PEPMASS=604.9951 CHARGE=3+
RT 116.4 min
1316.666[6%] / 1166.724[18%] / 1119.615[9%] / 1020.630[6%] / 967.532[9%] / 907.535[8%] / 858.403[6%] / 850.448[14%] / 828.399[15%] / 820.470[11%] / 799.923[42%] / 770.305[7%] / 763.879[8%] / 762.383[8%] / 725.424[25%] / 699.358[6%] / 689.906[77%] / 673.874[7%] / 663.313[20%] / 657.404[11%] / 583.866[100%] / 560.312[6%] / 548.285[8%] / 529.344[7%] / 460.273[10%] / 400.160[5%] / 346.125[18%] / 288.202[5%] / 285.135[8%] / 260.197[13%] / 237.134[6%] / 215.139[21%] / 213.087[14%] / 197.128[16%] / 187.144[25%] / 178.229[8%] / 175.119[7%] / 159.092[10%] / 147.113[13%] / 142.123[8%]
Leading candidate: LTC[+45.9877]APDPSTVRPVAVLK
Confidence in the match: 0.90
Modifications: methylthio (MMTS) blocking on C3
Formula: C79H137N21O23S2
Precursor mass error: -0.2 ppm
Share of listed intensity explained: 64%
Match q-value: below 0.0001
Protein match: Leukocyte receptor cluster member 8 homolog (Leng8, Q8CBY3)
Protein's organism: Mus musculus
Measured neutral mass: 1811.963 Da
Ions assigned: y(1) 147.113, a(2) 187.144, b(2)-H2O 197.128, int PD 213.087, b(2) 215.139, y(2) 260.197, b(3)-H2O 346.125, y(11)(2+) 583.866, y(13)(2+) 689.906, y(14)(2+) 725.424, y(15)(2+) 799.923, y(16)(2+) 850.448, y(11) 1166.724

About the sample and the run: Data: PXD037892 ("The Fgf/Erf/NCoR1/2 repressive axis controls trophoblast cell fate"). Source organism: Mus musculus. Recorded for this sample: strain: TSGFP trophoblast stem cell line; material: trophoblast stem cells; genotype: Tbl1x-3xFlag overexpression; treatment: PD0325901; dose: 3 µM; extract: anti-FLAG co-immunoprecipitation of nuclear extract, on-bead digest; method: Orbitrap Fusion Lumos. Protease used: trypsin. Fragmentation used: HCD.